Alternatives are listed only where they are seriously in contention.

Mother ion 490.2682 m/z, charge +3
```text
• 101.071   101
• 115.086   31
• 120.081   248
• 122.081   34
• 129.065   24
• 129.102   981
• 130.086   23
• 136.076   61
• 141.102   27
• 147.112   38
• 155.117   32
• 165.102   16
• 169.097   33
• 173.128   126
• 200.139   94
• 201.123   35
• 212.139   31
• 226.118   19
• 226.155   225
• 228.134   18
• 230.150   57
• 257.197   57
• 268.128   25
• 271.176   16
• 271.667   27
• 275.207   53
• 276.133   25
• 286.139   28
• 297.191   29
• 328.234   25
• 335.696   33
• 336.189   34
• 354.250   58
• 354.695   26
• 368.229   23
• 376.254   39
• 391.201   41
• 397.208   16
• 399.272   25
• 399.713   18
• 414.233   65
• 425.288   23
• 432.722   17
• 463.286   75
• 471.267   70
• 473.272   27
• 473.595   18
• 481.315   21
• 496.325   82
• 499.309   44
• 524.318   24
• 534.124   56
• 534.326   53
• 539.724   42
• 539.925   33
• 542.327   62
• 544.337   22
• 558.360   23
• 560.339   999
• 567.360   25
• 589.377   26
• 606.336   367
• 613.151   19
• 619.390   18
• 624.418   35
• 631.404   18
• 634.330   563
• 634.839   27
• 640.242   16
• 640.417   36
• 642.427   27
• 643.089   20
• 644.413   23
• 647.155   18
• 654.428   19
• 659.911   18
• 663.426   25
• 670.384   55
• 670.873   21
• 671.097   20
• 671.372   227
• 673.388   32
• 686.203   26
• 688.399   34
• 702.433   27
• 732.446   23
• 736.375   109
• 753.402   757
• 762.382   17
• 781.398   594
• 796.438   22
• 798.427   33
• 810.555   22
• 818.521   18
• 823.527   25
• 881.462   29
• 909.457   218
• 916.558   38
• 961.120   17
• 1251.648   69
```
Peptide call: SIRNYFQPSTKK, almost certain, 99%
Molecular formula: C66H105N19O19
Calculated monoisotopic mass: 1467.7834 Da
Precursor error: -0.4 ppm
Intensity explained: 75%
Backbone bonds with an ion: 9 of 11
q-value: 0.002
Organism: Homo sapiens
Interpreted peaks:
101.071	immonium Q
120.081	immonium F
129.102	y1-H2O
130.086	y1-NH3
136.076	immonium Y
147.112	y1
173.128	a2
201.123	b2
212.139	internal-TK-H2O
226.118	internal-QP
230.150	internal-TK
257.197	y2-H2O
268.128	internal-PST-H2O
271.667	y5-H2O²⁺
275.207	y2
276.133	internal-FQ
286.139	internal-PST
335.696	y6-H2O²⁺
336.189	y6-NH3²⁺
376.254	y3
391.201	b6²⁺
414.233	internal-PSTK
463.286	y4
471.267	b4
542.327	y5-H2O
560.339	y5
606.336	a5
634.330	b5
634.839	y10²⁺
670.384	y6-H2O
671.372	y6-NH3
688.399	y6
753.402	a6
781.398	b6
881.462	a7
909.457	b7
1251.648	y10-NH3

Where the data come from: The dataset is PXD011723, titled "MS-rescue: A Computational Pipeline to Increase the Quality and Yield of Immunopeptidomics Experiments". The analysed material came from Homo sapiens. Sample conditions: strain: Jurkat; material: cells; health: T-cell acute lymphoblastic leukemia; treatment: lysis with Triton X-100; dose: 0.113% (w/v); detergent concentration: high relative to critical micelle concentration; extract: HLA class I immunoprecipitation (W6/32); fraction: pooled even fractions. The analysis was done without digesting the sample with a protease. The spectra were recorded on Orbitrap Fusion Lumos.